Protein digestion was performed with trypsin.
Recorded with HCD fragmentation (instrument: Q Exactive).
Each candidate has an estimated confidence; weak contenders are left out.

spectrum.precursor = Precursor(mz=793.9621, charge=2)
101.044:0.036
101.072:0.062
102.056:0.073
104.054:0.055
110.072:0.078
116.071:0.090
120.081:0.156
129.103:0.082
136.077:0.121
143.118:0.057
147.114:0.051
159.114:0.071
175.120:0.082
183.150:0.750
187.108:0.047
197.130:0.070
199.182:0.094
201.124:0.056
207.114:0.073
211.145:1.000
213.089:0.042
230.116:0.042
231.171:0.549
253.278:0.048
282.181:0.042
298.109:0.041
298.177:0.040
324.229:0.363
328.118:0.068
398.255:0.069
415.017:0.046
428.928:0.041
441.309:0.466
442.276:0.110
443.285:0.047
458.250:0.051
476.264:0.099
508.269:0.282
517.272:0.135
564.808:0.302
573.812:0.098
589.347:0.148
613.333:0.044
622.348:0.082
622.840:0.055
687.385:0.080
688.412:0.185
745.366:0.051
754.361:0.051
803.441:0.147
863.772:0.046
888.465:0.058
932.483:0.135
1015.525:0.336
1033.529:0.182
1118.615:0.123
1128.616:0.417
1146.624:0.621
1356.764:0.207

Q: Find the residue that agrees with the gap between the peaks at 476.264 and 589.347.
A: The match is leucine or isoleucine (L/I): gap 113.083, residue mass 113.084.

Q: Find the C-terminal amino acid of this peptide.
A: Residue: valine (V).

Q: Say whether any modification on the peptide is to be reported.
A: No modification to report.

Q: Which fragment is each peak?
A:
m/z 231.17: y(2)+
m/z 441.31: y(4)+
m/z 476.26: b(5)+
m/z 589.35: b(6)+
m/z 688.41: b(7)+
m/z 803.44: b(8)+
m/z 932.48: b(9)+
m/z 1033.53: b(10)+
m/z 517.27: b(10)++
m/z 1146.62: b(11)+
m/z 573.81: b(11)++
m/z 622.35: b(12)++
m/z 1356.76: b(13)+
m/z 458.25: b(5)-H2O+
m/z 1015.53: b(10)-H2O+
m/z 508.27: b(10)-H2O++
m/z 1128.62: b(11)-H2O+
m/z 564.81: b(11)-H2O++
m/z 613.33: b(12)-H2O++
m/z 183.15: int PL-CO
m/z 211.15: int PL
m/z 282.18: int PLA
m/z 324.23: int LPI
m/z 102.06: imm E
m/z 110.07: imm H

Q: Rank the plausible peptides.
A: HGPLALVDETLPIIV (99%)

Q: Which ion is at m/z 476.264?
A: m/z 476.264 represents b(5)+, namely the first 5 residues (HGPLA), charge 1+.

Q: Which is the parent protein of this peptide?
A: glutamine--fructose-6-phosphate transaminase (isomerizing) (MARPO_0131s0027, A0A2R6W861), residues 588 to 602.

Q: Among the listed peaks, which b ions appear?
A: b5, b6, b7, b8, b9, b10, b11, b12 and b13.